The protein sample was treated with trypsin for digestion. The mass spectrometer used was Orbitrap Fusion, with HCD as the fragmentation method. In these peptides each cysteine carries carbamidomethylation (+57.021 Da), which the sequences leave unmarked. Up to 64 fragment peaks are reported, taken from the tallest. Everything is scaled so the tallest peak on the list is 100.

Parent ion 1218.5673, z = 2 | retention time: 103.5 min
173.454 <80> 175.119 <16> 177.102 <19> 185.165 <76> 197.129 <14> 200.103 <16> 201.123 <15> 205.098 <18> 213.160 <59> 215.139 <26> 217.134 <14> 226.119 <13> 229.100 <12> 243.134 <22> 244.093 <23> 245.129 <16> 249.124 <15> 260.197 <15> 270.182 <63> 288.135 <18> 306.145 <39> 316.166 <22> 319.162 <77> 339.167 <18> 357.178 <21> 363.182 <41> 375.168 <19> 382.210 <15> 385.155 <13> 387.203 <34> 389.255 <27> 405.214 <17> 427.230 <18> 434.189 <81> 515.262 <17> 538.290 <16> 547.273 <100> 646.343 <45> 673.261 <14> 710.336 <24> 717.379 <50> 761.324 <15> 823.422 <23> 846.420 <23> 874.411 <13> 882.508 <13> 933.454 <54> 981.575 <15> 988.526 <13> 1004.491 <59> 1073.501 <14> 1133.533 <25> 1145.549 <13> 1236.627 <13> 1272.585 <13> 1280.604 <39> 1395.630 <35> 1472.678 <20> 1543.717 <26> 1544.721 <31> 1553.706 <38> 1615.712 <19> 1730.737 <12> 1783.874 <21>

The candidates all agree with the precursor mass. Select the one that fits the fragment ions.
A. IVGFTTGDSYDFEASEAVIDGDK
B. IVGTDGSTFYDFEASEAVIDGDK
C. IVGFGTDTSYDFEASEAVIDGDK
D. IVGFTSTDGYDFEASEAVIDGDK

Answer: D

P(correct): 90%
Peak assignments:
- 547.273: y5+
- 434.189: y4+
- 319.162: y3+
- 185.165: a2+
- 270.182: b3+
- 213.160: b2+
- 1004.491: y10+
- 933.454: y9+
- 717.379: y7+
- 646.343: y6+
- 306.145: internal GFT
- 1280.604: y12+
- 1395.630: y13+
- 1133.533: y11+
- 846.420: y8+
- 177.102: internal GF-CO
- 1615.712: y15+
- 205.098: internal GF
- 288.135: internal GFT-H2O
- 405.214: internal VGFT
- 249.124: internal FT
- 1730.737: y16+